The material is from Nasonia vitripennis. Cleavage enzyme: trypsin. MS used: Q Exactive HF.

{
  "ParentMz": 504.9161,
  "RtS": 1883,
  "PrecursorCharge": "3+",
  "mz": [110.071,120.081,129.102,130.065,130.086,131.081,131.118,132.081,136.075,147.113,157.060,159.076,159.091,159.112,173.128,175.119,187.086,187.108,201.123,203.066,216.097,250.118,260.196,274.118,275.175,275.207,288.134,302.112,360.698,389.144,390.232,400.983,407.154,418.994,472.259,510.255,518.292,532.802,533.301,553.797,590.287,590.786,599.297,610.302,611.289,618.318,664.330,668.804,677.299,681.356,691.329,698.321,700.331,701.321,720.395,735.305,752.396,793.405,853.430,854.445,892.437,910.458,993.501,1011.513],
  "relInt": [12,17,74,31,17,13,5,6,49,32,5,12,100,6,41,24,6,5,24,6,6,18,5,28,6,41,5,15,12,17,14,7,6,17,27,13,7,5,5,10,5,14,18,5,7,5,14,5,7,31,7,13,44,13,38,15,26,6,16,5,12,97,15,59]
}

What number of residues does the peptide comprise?
Its length is 13 residues.

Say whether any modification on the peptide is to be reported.
None to report.

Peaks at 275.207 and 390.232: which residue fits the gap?
Measured gap 115.025 versus residue mass 115.027: a match to aspartate (D).

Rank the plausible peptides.
ISDWTGTAYQDKK (near certain, 99%)

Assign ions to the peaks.
y_1 (147.113), y_2 (275.207), y_3 (390.232), y_4 (518.292), y_5 (681.356), y_6 (752.396), y_7 (853.430), y_8 (910.458), y_9 (1011.513), y_10++ (599.297), y_12++ (700.331), b_2 (201.123), y_1-H2O (129.102), y_1-NH3 (130.086), y_3-NH3++ (187.108), y_5-NH3 (664.330), y_8-H2O (892.437), y_9-H2O (993.501), y_10-H2O++ (590.287), y_10-NH3++ (590.786), y_12-H2O++ (691.329), a_2 (173.128), internal-TG-CO (131.081), internal-TG (159.076), internal-SD (203.066), internal-DW-CO (274.118), internal-WT (288.134), internal-DW (302.112), internal-SDW (389.144), internal-YQD (407.154), Imm-Y (136.075), Imm-W (159.091)

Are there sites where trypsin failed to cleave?
Yes, 1; the enzyme did not cut after K12.

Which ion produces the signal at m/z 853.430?
The peak at m/z 853.430 comes from y_7, that is, the last 7 residues (TAYQDKK), charge 1+.

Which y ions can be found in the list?
y1, y2, y3, y4, y5, y6, y7, y8, y9, y10 and y12.